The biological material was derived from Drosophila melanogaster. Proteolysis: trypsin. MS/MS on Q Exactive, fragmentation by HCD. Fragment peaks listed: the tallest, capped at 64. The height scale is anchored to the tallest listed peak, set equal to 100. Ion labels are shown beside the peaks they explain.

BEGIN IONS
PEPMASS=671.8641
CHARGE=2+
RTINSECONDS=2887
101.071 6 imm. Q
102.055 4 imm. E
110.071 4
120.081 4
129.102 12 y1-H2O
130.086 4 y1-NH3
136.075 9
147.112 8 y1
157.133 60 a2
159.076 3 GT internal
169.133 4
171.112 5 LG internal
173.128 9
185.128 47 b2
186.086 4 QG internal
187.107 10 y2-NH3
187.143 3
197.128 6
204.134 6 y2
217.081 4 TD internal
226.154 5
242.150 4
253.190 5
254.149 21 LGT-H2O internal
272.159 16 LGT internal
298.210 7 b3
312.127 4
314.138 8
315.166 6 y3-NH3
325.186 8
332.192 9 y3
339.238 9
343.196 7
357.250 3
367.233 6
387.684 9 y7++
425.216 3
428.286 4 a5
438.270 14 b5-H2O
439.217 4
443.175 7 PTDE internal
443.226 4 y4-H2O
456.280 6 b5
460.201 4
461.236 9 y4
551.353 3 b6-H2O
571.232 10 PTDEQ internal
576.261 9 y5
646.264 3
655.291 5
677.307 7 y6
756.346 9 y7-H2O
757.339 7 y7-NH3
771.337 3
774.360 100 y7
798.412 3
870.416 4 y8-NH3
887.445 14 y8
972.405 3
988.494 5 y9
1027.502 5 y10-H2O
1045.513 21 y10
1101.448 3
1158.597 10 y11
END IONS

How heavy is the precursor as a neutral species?
1341.714 Da, from (m/z − 1.00728) × 2.

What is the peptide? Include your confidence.
AILGTLPTDEQGK - 0.99

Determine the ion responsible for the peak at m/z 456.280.
The signal at m/z 456.280 is annotated b5: the first 5 residues (AILGT), charge 1+.

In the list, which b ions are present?
b2, b3 and b5.

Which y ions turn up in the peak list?
y1, y2, y3, y4, y5, y6, y7, y8, y9, y10 and y11.

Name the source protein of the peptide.
Proteasome subunit alpha type-1 (Prosalpha6, P12881), residues 194 to 206.